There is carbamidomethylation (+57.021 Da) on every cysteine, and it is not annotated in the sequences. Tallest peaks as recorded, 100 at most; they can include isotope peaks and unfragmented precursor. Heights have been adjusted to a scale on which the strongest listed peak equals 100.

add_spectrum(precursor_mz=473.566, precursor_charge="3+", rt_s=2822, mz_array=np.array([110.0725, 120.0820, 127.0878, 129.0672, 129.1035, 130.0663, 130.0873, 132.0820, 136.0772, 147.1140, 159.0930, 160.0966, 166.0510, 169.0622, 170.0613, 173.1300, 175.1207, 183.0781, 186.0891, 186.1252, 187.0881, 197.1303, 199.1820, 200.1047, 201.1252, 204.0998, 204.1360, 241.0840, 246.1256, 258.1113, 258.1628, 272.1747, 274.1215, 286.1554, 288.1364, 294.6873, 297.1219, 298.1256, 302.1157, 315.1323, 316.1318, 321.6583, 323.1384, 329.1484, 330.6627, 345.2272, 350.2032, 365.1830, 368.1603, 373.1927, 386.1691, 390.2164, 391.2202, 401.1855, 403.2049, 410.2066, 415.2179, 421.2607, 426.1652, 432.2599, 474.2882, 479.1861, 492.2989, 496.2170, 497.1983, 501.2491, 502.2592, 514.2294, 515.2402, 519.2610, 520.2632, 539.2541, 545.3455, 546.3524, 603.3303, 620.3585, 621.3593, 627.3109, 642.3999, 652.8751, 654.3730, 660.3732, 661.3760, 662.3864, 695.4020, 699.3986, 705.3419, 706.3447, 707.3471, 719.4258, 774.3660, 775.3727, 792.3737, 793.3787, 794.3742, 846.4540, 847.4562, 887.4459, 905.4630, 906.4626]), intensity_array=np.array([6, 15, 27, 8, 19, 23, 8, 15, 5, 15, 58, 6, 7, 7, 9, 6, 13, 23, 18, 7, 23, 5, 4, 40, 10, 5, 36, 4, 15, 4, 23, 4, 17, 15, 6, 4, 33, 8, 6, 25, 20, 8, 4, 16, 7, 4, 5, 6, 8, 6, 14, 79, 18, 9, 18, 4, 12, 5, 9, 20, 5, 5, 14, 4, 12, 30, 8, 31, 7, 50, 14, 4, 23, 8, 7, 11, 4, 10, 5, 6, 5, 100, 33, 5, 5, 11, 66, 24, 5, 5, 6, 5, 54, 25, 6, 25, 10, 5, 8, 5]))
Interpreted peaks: 147.1140 y1 +K, 204.1360 y2 +G, 390.2164 y3 +W, 519.2610 y4 +E, 705.3419 y5 +W, 792.3737 y6 +S, 905.4630 y7 +L, 200.1047 b2 +AQ, 329.1484 b3 +E, 386.1691 b4 +G, 514.2294 b5 +Q, 627.3109 b6 +L, 129.1035 y1-H2O, 130.0873 y1-NH3, 186.1252 y2-H2O, 373.1927 y3-NH3, 501.2491 y4-H2O, 774.3660 y6-H2O, 887.4459 y7-H2O, 183.0781 b2-NH3, 368.1603 b4-H2O, 496.2170 b5-H2O, 497.1983 b5-NH3, 173.1300 internal LS-CO, 186.0891 internal GQ, 201.1252 internal LS, 246.1256 internal SW-CO, 258.1113 internal QE, 274.1215 internal SW, 288.1364 internal WE-CO, 297.1219 internal QEG-H2O, 315.1323 internal QEG, 316.1318 internal WE, 159.0930 imm W, 160.0966 imm W 13C, 298.1256 internal QEG-H2O 13C, 391.2202 y3 13C, 520.2632 y4 13C, 706.3447 y5 13C, 707.3471 y5 13C2, 775.3727 y6-H2O 13C, 793.3787 y6 13C, 906.4626 y7 13C
Sequence: AQEGQLSWEWGK (confident)
Elemental formula: C64H91N17O20; Organism: Homo sapiens

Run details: organism=Homo sapiens. Digest: trypsin. Acquired with HCD fragmentation.